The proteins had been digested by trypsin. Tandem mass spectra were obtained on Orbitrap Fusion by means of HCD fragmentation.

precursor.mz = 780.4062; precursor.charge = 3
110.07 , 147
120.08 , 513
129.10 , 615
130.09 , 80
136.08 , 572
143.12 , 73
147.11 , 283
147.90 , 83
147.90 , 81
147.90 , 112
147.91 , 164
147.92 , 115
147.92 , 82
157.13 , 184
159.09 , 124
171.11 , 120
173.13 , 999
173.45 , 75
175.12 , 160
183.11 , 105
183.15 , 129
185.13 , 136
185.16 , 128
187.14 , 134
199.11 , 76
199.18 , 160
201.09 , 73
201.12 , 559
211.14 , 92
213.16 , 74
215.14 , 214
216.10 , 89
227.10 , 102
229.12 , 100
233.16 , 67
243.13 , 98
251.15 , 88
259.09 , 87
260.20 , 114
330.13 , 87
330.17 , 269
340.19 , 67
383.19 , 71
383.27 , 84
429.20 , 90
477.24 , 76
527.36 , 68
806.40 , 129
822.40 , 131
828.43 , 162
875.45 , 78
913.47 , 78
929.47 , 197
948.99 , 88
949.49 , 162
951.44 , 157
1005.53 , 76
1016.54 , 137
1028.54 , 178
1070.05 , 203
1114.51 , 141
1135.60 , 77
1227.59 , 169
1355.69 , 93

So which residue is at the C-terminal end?
K = lysine.

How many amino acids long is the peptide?
It contains 20 residues.

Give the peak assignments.
| m/z | ion |
|---|---|
| 147.11 | y1 +K |
| 260.20 | y2 +L |
| 822.40 | y7 |
| 951.44 | y8 +E |
| 1114.51 | y9 +Y |
| 1227.59 | y10 +L |
| 1355.69 | y11 +K |
| 913.47 | y15^2+ |
| 948.99 | y16^2+ +A |
| 1005.53 | y17^2+ +L |
| 1070.05 | y18^2+ +E |
| 201.12 | b2 +SI |
| 330.17 | b3 +E |
| 875.45 | b15^2+ |
| 129.10 | y1-H2O |
| 130.09 | y1-NH3 |
| 183.11 | b2-H2O |
| 173.13 | a2 |
| 157.13 | int LA-CO |
| 185.13 | int LA |
| 185.16 | int VI-CO |
| 187.14 | int TL-CO |
| 201.09 | int AE |
| 213.16 | int VI |
| 215.14 | int TL |
| 216.10 | int NT |
| 229.12 | int EV |
| 243.13 | int IE |
| 259.09 | int EE |
| 330.13 | int AEE |
| 429.20 | int AEEV |
| 136.08 | Imm-Y |
| 949.49 | y16^2+ iso1 |

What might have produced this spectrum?
SIELAEEVIKLYETMDNTLK
How sure: 99%